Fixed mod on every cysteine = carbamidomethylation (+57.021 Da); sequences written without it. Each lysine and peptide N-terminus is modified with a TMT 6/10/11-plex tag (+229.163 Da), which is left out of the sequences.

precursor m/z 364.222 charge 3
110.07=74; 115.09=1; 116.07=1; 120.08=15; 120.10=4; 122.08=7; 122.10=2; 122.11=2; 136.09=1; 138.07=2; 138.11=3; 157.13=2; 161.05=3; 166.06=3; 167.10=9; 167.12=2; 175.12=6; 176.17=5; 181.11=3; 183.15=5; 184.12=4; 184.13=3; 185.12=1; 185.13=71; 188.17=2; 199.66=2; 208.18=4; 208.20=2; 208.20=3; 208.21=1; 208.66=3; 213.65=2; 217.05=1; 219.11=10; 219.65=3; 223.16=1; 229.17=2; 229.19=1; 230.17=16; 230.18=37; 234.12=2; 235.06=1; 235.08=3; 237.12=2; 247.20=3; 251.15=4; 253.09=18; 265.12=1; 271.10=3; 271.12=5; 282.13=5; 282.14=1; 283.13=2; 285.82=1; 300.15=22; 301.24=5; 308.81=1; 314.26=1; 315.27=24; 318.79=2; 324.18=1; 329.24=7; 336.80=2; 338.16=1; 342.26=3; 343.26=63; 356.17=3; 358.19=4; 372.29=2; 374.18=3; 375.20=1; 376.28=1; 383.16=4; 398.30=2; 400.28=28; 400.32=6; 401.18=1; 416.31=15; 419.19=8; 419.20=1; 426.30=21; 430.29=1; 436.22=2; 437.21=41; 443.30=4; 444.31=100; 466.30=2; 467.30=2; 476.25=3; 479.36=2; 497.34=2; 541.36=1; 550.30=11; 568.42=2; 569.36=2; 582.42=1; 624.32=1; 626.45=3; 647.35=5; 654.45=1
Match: unassigned
Precursor neutral mass: 1089.644 Da

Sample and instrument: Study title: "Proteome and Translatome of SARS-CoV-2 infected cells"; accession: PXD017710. The material is from Homo sapiens. Sample conditions: run type: fraction series; material: cells; fraction: 7. Protein cleavage by trypsin. How were the spectra acquired? On Q Exactive HF, using HCD.